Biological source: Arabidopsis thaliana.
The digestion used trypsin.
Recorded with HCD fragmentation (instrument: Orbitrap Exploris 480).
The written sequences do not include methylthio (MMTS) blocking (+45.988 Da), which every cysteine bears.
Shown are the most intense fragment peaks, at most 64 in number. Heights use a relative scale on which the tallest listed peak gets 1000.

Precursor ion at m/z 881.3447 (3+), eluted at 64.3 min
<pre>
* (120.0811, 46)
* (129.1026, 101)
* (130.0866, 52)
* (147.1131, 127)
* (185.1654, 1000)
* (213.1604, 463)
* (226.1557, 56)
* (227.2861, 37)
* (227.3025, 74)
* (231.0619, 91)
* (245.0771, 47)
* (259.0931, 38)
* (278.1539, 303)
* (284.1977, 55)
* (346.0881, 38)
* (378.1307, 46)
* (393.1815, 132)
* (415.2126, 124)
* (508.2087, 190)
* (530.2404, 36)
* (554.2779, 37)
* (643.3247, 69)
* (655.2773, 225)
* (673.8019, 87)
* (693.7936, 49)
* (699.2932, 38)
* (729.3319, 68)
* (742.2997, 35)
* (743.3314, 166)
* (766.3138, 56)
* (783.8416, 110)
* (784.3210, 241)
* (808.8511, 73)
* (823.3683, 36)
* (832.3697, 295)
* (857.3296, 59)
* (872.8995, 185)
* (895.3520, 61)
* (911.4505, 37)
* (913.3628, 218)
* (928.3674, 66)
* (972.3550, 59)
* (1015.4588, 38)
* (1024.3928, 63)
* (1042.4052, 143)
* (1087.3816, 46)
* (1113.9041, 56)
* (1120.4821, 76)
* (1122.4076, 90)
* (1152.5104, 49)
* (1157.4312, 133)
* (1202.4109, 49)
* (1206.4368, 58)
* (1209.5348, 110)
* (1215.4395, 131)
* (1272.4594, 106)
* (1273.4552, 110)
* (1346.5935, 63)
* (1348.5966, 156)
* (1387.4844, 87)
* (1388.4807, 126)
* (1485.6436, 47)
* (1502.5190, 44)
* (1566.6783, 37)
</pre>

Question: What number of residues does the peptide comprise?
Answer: Length: 23 residues.

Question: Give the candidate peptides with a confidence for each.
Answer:
#1 LVADGPKDDNDDDDDEEEFDDMK (99%)

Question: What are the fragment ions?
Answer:
120.0811: imm F
129.1026: y1-H2O
130.0866: y1-NH3
147.1131: y1
185.1654: a2
213.1604: b2
226.1557: int(PK)
231.0619: int(DD)
245.0771: int(DE)
259.0931: int(EE)
278.1539: y2
284.1977: b3
346.0881: int(DDD)
378.1307: int(FDD)
393.1815: y3
508.2087: y4
655.2773: y5
766.3138: y6-H2O
784.3210: y6
895.3520: y7-H2O
911.4505: b9
913.3628: y7
1024.3928: y8-H2O
1042.4052: y8
1113.9041: y19-NH3²⁺
1122.4076: y19²⁺
1157.4312: y9
1206.4368: y21-H2O²⁺
1215.4395: y21²⁺
1272.4594: y10
1273.4552: y10 isotope
1387.4844: y11
1388.4807: y11 isotope
1502.5190: y12

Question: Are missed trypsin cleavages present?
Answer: 1 skipped, after K7.